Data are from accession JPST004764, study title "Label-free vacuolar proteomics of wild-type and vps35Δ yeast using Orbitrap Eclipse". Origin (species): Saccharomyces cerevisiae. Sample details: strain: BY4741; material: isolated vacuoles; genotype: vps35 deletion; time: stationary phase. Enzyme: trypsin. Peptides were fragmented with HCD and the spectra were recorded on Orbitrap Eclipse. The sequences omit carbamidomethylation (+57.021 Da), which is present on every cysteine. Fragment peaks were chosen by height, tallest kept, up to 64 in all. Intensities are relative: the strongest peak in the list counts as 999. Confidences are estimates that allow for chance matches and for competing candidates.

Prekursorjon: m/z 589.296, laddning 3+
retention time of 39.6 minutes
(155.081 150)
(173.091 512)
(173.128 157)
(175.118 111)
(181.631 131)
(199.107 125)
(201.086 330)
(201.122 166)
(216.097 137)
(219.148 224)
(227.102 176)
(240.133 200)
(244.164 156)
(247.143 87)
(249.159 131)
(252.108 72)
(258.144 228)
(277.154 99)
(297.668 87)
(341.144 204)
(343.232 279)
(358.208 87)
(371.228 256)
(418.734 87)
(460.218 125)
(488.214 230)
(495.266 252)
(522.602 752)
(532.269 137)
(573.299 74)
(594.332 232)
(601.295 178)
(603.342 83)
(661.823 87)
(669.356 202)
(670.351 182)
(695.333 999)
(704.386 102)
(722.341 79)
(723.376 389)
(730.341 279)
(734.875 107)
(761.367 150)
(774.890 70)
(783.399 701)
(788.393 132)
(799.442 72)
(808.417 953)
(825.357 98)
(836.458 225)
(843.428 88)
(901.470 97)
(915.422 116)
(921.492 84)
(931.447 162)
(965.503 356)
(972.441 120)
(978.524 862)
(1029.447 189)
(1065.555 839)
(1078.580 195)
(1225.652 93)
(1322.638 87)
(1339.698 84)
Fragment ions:
mz,ion
244.164,y(2) +PK
358.208,y(3) +N
495.266,y(4) +H
594.332,y(5) +V
297.668,y(5)^2
723.376,y(6) +E
836.458,y(7) +I
418.734,y(7)^2
965.503,y(8) +E
1078.580,y(9) +L
1225.652,y(10) +F
1339.698,y(11) +N
670.351,y(11)^2
734.875,y(12)^2 +E
783.399,y(13)^2 +P
522.602,y(13)^3
201.086,b(2) +AE
774.890,y(13)-NH3^2
173.091,a(2)
341.144,PEN internal
488.214,PENF internal
601.295,PENFL internal
730.341,PENFLE internal
Best match: AEPENFLEIEVHNPK, probability 99%
Modifications: none; Formula: C79H120N20O26; Backbone bonds with an ion: 12 of 14; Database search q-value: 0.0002; Protein match: Sorting nexin-3 (SNX3, Q08826); Residues: 30-44; Peptide ends: one end was not made by the enzyme